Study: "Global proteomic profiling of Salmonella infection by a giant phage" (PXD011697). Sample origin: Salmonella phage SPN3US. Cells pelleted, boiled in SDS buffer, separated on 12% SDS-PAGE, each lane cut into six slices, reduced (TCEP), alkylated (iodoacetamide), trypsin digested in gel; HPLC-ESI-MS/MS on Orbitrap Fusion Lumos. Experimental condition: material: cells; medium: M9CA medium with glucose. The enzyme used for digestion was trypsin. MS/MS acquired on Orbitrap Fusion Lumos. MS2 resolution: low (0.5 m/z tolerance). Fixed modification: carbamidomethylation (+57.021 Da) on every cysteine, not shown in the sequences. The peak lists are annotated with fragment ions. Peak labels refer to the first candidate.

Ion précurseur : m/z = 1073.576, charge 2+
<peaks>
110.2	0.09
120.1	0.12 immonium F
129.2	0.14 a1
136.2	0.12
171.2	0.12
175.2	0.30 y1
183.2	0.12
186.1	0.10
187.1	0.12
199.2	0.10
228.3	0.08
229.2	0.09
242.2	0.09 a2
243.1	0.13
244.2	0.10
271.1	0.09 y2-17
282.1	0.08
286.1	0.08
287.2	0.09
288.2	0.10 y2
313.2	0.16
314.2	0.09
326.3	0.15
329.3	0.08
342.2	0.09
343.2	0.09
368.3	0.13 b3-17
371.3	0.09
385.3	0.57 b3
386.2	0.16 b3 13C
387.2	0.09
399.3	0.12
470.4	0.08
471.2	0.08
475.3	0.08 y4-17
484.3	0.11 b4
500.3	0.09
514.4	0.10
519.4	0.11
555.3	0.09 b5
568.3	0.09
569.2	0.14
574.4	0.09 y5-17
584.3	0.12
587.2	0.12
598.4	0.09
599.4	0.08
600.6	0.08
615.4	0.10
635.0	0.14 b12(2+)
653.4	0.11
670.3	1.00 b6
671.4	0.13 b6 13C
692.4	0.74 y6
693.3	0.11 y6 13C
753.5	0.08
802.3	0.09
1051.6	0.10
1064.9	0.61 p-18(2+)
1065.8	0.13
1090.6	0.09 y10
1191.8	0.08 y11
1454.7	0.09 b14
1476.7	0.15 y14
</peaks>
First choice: RIDVADVGETVLADTVGFIR, very high
Mods: none | Intensity explained: 56% | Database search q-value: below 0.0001